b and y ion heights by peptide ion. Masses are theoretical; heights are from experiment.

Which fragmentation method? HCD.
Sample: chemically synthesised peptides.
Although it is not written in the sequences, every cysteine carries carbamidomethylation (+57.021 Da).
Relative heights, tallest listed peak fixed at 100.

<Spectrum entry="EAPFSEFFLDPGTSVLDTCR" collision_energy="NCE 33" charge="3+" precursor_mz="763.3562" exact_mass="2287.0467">
<productMz>175.119 201.087 436.197 445.208 551.224 664.308 808.351 850.409 951.456 1008.478 1105.531 1220.558</productMz>
<I>83 16 90 18 57 100 13 52 23 35 85 19</I>
<assignment>"y1" "b2" "y3" "b4" "y4" "y5" "b7" "y7" "y8" "y9" "y10" "y11"</assignment>
</Spectrum>

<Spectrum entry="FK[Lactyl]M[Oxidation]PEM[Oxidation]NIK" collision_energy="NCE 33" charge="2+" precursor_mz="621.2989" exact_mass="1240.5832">
<productMz>147.113 260.197 348.192 374.189 374.240 434.683 447.707 495.227 521.275 547.765 650.318 721.323 747.371 868.358 894.406 982.401 1094.522</productMz>
<I>9 3 87 3 5 1 2 19 11 6 5 1 100 1 35 1 2</I>
<assignment>"y1" "y2" "b2" "y6(2+)" "y3" "b6(2+)" "y7(2+)" "b3" "y4" "y8(2+)" "y5" "b5" "y6" "b6" "y7" "b7" "y8"</assignment>
</Spectrum>

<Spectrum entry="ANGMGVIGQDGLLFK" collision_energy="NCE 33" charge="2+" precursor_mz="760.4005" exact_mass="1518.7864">
<productMz>147.113 186.087 243.109 294.181 407.265 577.371 692.398 820.456 877.478 990.562 1089.630 1146.652</productMz>
<I>42 29 73 22 19 30 11 6 100 84 12 44</I>
<assignment>"y1" "b2" "b3" "y2" "y3" "y5" "y6" "y7" "y8" "y9" "y10" "y11"</assignment>
</Spectrum>

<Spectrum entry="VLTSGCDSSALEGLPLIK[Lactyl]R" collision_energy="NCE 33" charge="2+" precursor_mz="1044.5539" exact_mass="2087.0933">
<productMz>175.119 213.160 314.207 375.235 458.261 488.319 601.403 698.456 811.540 868.561 997.604 1110.688 1181.725 1268.757 1355.789 1470.816 1687.868</productMz>
<I>17 19 8 18 1 10 3 100 10 57 39 34 25 22 22 17 8</I>
<assignment>"y1" "b2" "b3" "y2" "b5" "y3" "y4" "y5" "y6" "y7" "y8" "y9" "y10" "y11" "y12" "y13" "y15"</assignment>
</Spectrum>

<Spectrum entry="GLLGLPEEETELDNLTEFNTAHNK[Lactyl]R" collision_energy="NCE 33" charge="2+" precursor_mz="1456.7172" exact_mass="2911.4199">
<productMz>171.113 175.119 284.197 341.218 375.235 454.302 489.278 626.337 697.374 798.422 912.465 1059.533 1188.576 1230.070 1289.623 1402.707 1516.750 1631.777 1744.861</productMz>
<I>41 38 38 96 29 18 68 77 56 26 52 72 50 45 97 30 100 64 37</I>
<assignment>"b2" "y1" "b3" "b4" "y2" "b5" "y3" "y4" "y5" "y6" "y7" "y8" "y9" "y20(2+)" "y10" "y11" "y12" "y13" "y14"</assignment>
</Spectrum>

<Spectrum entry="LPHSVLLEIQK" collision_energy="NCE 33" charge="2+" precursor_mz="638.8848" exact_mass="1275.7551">
<productMz>147.113 211.144 275.171 348.203 388.255 435.235 445.261 517.298 533.816 582.343 630.382 647.388 743.466 760.472 842.535 889.514 929.567 1002.598 1066.625 1130.657 1163.678</productMz>
<I>22 9 22 19 21 4 7 14 100 37 17 14 24 6 28 66 68 9 34 2 3</I>
<assignment>"y1" "b2" "y2" "b3" "y3" "b4" "b8(2+)" "y4" "y9(2+)" "y10(2+)" "y5" "b6" "y6" "b7" "y7" "b8" "y8" "b9" "y9" "b10" "y10"</assignment>
</Spectrum>